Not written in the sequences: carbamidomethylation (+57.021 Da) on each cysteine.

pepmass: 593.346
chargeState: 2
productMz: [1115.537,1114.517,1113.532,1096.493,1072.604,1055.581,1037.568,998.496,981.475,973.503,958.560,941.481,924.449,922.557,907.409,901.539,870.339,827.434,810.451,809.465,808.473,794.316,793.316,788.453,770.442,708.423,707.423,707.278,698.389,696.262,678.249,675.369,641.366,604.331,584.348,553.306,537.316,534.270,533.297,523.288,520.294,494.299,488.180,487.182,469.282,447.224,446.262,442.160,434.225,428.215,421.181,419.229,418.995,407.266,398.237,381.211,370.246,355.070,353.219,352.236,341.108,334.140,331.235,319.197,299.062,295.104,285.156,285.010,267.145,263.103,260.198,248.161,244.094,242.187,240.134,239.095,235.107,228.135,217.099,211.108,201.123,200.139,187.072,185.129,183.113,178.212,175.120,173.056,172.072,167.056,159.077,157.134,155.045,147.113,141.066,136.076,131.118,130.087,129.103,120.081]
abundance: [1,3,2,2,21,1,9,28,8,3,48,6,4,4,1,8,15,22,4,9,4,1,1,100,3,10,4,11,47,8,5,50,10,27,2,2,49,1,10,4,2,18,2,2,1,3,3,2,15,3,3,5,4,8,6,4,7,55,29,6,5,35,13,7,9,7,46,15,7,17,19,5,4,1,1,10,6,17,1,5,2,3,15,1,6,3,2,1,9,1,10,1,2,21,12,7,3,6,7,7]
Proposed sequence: INGILAAVDATK
Posterior probability: 99%
Alternatives: nothing close
Modified residues: none
Chemical formula: C52H92N14O17
Calculated mass: 1184.6765 Da
Bonds covered: 11 of 11
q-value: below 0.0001
Protein: Protein disulfide-isomerase A5 (LOC113493919, A0A7E5VHF2)
Location: 334-345
Organism: Trichoplusia ni
Neutral mass: 1184.677 Da
Peak annotations:
129.10 y1-H2O
130.09 y1-NH3
147.11 y1
200.14 a2
211.11 b2-NH3
228.14 b2
248.16 y2
267.15 b3-H2O
285.16 b3
319.20 y3
370.25 a4
381.21 b4-NH3
398.24 b4
434.23 y4
494.30 b5-NH3
533.30 y5
604.33 y6
675.37 y7
770.44 y8-H2O
788.45 y8
901.54 y9
958.56 y10
1055.58 y11-NH3
1072.60 y11

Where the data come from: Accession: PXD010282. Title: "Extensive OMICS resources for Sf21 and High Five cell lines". Species in the dataset: Spodoptera frugiperda and Trichoplusia ni. The sample: strain: High Five; material: cells; extract: tryptic peptides, high pH reversed-phase prefractionated; method: MaxQuant Andromeda peak list, HCD FTMS. The proteins were cleaved with trypsin. The peak lists were processed by MaxQuant, which moves fragments of known charge to their 1+ m/z.